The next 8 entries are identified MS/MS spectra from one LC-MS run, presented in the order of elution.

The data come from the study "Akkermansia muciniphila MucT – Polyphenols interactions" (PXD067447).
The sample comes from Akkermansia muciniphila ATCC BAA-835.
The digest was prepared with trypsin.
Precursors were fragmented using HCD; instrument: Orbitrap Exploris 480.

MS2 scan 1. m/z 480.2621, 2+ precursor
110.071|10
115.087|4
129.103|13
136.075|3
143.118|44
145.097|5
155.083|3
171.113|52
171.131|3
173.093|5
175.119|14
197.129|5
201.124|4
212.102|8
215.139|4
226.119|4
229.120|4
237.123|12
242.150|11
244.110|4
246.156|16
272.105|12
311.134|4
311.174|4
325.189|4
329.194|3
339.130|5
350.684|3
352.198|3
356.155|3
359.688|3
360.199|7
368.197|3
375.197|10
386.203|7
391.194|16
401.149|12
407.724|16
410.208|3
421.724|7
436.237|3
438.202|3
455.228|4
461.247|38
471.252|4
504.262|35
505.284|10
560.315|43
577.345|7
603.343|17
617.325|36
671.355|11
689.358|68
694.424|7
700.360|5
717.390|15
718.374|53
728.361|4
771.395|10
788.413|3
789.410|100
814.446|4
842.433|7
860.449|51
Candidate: VAATLEEAR
Est. probability: 0.99
Other candidates: n/a
Elemental formula: C40H70N12O15
Identified fragments:
| m/z | ion |
|---|---|
| 143.118 | a2 |
| 145.097 | internal AT-CO |
| 155.083 | internal AT-H2O |
| 171.113 | b2 |
| 173.093 | internal AT |
| 175.119 | y1 |
| 197.129 | internal TL-H2O |
| 215.139 | internal TL |
| 242.150 | b3 |
| 244.110 | y4-NH3(2+) |
| 246.156 | y2 |
| 325.189 | b4-H2O |
| 350.684 | y6-H2O(2+) |
| 359.688 | y6(2+) |
| 375.197 | y3 |
| 386.203 | y7-H2O(2+) |
| 421.724 | y8-H2O(2+) |
| 471.252 | p-H2O(2+) |
| 617.325 | y5 |
| 700.360 | y6-H2O |
| 718.374 | y6 |
| 771.395 | y7-H2O |
| 789.410 | y7 |
| 842.433 | y8-H2O |
| 860.449 | y8 |

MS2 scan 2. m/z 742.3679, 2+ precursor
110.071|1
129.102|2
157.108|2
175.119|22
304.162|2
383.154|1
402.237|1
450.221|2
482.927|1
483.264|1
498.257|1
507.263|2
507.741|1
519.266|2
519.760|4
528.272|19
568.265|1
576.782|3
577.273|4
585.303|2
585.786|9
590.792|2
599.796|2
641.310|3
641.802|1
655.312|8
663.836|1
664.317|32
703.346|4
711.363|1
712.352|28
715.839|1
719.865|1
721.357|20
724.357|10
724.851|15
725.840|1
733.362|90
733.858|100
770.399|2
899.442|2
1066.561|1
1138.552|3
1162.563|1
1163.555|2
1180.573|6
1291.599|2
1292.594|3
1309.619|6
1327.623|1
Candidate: LAEDREYFRER
Est. probability: 0.99
Other candidates: n/a
Elemental formula: C64H98N20O21
Identified fragments:
| m/z | ion |
|---|---|
| 157.108 | y1-H2O |
| 175.119 | y1 |
| 304.162 | y2 |
| 450.221 | y6(2+) |
| 519.266 | y7-H2O(2+) |
| 519.760 | y7-NH3(2+) |
| 528.272 | y7(2+) |
| 576.782 | y8-H2O(2+) |
| 577.273 | y8-NH3(2+) |
| 585.303 | b5 |
| 585.786 | y8(2+) |
| 590.792 | b9(2+) |
| 655.312 | b10(2+) |
| 733.362 | p-H2O(2+) |
| 733.858 | p-NH3(2+) |
| 770.399 | y5 |
| 899.442 | y6 |
| 1162.563 | b9-H2O |
| 1163.555 | b9-NH3 |
| 1180.573 | b9 |
| 1291.599 | b10-H2O |
| 1292.594 | b10-NH3 |
| 1309.619 | b10 |

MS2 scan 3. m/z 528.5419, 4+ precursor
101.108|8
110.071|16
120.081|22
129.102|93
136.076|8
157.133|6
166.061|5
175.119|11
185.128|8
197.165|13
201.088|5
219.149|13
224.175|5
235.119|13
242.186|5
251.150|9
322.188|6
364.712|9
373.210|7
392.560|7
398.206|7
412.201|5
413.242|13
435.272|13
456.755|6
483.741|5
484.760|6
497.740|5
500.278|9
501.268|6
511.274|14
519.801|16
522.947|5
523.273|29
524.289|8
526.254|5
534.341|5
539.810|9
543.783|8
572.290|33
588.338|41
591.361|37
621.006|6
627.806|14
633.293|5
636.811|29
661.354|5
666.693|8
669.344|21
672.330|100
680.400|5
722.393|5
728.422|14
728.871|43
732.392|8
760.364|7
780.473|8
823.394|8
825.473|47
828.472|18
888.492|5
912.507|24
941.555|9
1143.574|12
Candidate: LHKDEEALPHISYKFRK
Est. probability: 0.99
Other candidates: n/a
Elemental formula: C97H151N27O26
Identified fragments:
| m/z | ion |
|---|---|
| 101.108 | imm K |
| 110.071 | imm H |
| 120.081 | imm F |
| 129.102 | y1-H2O |
| 136.076 | imm Y |
| 251.150 | b2 |
| 392.560 | y9(3+) |
| 412.201 | b7(2+) |
| 524.289 | p-NH3(4+) |
| 539.810 | y8(2+) |
| 588.338 | y9(2+) |
| 621.006 | y15(3+) |
| 666.693 | y16(3+) |
| 680.400 | y11(2+) |
| 823.394 | b7 |
| 828.472 | y6 |
| 941.555 | y7 |

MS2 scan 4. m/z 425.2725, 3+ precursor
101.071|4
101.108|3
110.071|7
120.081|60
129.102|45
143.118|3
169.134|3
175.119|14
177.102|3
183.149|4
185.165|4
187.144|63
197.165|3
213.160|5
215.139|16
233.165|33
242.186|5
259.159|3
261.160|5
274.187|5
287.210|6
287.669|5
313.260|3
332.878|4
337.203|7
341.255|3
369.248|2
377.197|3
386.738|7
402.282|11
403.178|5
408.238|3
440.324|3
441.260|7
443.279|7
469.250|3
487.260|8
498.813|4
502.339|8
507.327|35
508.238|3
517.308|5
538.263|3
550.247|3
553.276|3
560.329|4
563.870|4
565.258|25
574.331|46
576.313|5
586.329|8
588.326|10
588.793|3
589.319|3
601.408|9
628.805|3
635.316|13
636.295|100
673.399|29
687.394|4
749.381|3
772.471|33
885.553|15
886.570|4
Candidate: FIKIVVGDKVR
Est. probability: 0.99
Other candidates: n/a
Elemental formula: C60H104N16O14
Identified fragments:
| m/z | ion |
|---|---|
| 101.108 | imm K |
| 120.081 | imm F |
| 175.119 | y1 |
| 185.165 | internal IV-CO |
| 213.160 | internal IV |
| 233.165 | a2 |
| 242.186 | internal IK |
| 259.159 | y4(2+) |
| 261.160 | b2 |
| 274.187 | y2 |
| 287.669 | y5(2+) |
| 337.203 | y6(2+) |
| 341.255 | internal KIV |
| 369.248 | internal IVVG |
| 386.738 | y7(2+) |
| 402.282 | y3 |
| 440.324 | internal KIVV |
| 443.279 | y8(2+) |
| 498.813 | y9-NH3(2+) |
| 502.339 | b4 |
| 507.327 | y9(2+) |
| 517.308 | y4 |
| 563.870 | y10(2+) |
| 574.331 | y5 |
| 601.408 | b5 |
| 673.399 | y6 |
| 772.471 | y7 |
| 885.553 | y8 |

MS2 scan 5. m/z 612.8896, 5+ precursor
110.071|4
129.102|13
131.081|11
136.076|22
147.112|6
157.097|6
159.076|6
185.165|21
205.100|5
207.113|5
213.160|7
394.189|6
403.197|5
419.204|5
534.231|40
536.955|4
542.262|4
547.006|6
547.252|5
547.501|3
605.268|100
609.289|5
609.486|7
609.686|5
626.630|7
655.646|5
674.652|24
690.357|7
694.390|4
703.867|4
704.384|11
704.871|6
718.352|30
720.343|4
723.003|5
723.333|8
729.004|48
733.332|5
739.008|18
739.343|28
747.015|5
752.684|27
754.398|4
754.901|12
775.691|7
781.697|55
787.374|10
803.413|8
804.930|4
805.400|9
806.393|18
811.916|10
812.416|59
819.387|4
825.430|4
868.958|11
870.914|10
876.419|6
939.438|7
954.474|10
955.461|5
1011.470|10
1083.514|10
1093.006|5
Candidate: RFDDALSAYGSHEGAASNKEEMLRYDK
Est. probability: 0.99
Other candidates: n/a
Elemental formula: C130H198N38O46S
Identified fragments:
| m/z | ion |
|---|---|
| 110.071 | imm H |
| 129.102 | y1-H2O |
| 131.081 | internal SA-CO |
| 136.076 | imm Y |
| 147.112 | y1 |
| 159.076 | internal SA |
| 394.189 | b7-H2O(2+) |
| 403.197 | b7(2+) |
| 419.204 | b3 |
| 534.231 | b4 |
| 542.262 | y8(2+) |
| 605.268 | b5 |
| 609.289 | p-H2O(5+) |
| 609.486 | p-NH3(5+) |
| 609.686 | p-NH3(5+) M+1 |
| 626.630 | y16(3+) |
| 655.646 | y17(3+) |
| 674.652 | y18(3+) |
| 690.357 | a6 |
| 694.390 | y5 |
| 718.352 | b6 |
| 729.004 | y19(3+) |
| 752.684 | y20(3+) |
| 781.697 | y21(3+) |
| 787.374 | b7-H2O |
| 806.393 | y14(2+) |
| 819.387 | y22(3+) |
| 825.430 | y6 |
| 870.914 | y15(2+) |
| 876.419 | b8 |
| 939.438 | y16(2+) |
| 954.474 | y7 |
| 1011.470 | y18(2+) |
| 1083.514 | y8 |
| 1093.006 | y19(2+) |

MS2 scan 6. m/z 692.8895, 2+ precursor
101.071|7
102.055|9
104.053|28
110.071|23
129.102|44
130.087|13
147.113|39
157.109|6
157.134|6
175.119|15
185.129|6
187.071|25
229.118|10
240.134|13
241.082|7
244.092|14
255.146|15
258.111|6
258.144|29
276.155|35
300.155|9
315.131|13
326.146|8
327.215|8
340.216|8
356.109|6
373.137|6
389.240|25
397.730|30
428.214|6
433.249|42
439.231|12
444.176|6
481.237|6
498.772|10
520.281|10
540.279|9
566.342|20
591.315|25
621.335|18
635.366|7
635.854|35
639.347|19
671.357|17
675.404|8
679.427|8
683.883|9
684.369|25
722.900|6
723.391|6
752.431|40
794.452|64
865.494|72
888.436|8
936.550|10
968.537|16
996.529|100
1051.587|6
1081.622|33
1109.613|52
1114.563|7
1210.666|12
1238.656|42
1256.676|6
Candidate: RVAPAALDAMIEK
Est. probability: 0.99
Other candidates: n/a
Elemental formula: C60H105N17O18S
Identified fragments:
| m/z | ion |
|---|---|
| 102.055 | imm E |
| 104.053 | imm M |
| 129.102 | y1-H2O |
| 130.087 | y1-NH3 |
| 147.113 | y1 |
| 157.134 | internal AL-CO |
| 185.129 | internal AL |
| 187.071 | internal DA |
| 229.118 | internal LD |
| 240.134 | internal APA |
| 258.144 | y2-H2O |
| 276.155 | y2 |
| 300.155 | internal ALD |
| 327.215 | b3 |
| 340.216 | b7(2+) |
| 389.240 | y3 |
| 397.730 | b8(2+) |
| 433.249 | b9(2+) |
| 498.772 | b10(2+) |
| 520.281 | y4 |
| 566.342 | b6 |
| 591.315 | y5 |
| 679.427 | b7 |
| 683.883 | p-H2O(2+) |
| 684.369 | p-NH3(2+) |
| 794.452 | b8 |
| 865.494 | b9 |
| 968.537 | a10 |
| 996.529 | b10 |
| 1081.622 | a11 |
| 1109.613 | b11 |
| 1210.666 | a12 |
| 1238.656 | b12 |
Probable second peptide in the scan: TSHITVILADQEG, 2+, precursor 692.36. Ions: b3 326.146, b4 439.231, b5 540.279, b6 639.347, b7 752.431, b9 936.550

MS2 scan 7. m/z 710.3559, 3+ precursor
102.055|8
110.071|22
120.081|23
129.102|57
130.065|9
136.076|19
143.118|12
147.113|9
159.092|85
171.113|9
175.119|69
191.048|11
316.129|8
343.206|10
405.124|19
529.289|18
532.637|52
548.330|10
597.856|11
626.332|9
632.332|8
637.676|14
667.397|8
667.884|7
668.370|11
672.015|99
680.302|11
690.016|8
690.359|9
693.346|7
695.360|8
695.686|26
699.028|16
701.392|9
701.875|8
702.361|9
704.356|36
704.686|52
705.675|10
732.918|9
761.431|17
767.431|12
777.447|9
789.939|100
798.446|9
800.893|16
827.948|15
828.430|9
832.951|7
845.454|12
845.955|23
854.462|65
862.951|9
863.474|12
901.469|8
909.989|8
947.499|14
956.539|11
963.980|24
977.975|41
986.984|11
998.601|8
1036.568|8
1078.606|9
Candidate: DCWEGGMRVPTLVRWPAR
Est. probability: 0.90
Other candidates: n/a
Elemental formula: C94H145N29O24S2
Identified fragments:
| m/z | ion |
|---|---|
| 102.055 | imm E |
| 159.092 | imm W |
| 175.119 | y1 |
| 191.048 | a2 |
| 316.129 | internal WE |
| 343.206 | y3 |
| 405.124 | b3 |
| 529.289 | y4 |
| 548.330 | y9(2+) |
| 597.856 | y10(2+) |
| 637.676 | y16(3+) |
| 667.397 | y11-NH3(2+) |
| 668.370 | y5-NH3 |
| 672.015 | y17(3+) |
| 704.356 | p-H2O(3+) |
| 704.686 | p-NH3(3+) |
| 732.918 | y12-NH3(2+) |
| 761.431 | y13-NH3(2+) |
| 767.431 | y6-NH3 |
| 789.939 | y14-NH3(2+) |
| 798.446 | y14(2+) |
| 800.893 | b14(2+) |
| 854.462 | y15-NH3(2+) |
| 947.499 | y16-NH3(2+) |
| 977.975 | b17(2+) |
| 998.601 | y8 |
| 1078.606 | y9-NH3 |

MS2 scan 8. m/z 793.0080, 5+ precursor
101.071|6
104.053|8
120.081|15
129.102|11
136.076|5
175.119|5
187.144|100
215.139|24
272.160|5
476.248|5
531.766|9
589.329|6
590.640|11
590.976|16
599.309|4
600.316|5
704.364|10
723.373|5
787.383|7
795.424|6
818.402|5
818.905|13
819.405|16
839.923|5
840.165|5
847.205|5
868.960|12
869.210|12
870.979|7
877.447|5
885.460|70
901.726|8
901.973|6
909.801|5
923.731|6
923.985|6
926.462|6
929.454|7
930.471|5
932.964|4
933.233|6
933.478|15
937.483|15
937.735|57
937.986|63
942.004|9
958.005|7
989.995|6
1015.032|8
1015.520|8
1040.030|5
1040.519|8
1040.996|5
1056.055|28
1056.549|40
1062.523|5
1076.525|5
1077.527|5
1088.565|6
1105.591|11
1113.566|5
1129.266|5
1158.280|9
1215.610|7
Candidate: TLGSMSATGQDKIKIGFDPMLPGFRHLPFNDLETAR
Est. probability: 0.90
Other candidates: n/a
Elemental formula: C176H278N48O52S2
Identified fragments:
| m/z | ion |
|---|---|
| 101.071 | imm Q |
| 104.053 | imm M |
| 120.081 | imm F |
| 175.119 | y1 |
| 187.144 | a2 |
| 215.139 | b2 |
| 272.160 | b3 |
| 476.248 | y4 |
| 531.766 | y9(2+) |
| 589.329 | y5 |
| 590.640 | y15(3+) |
| 590.976 | y15(3+) M+1 |
| 704.364 | y6 |
| 818.402 | y7 |
| 885.460 | y15(2+) |
| 933.478 | y16-NH3(2+) |
| 942.004 | y16(2+) |
| 1040.030 | b20(2+) |
| 1056.055 | y18(2+) |
| 1056.549 | y18(2+) M+1 |
| 1062.523 | y9 |
| 1113.566 | y19(2+) |
| 1215.610 | y21(2+) |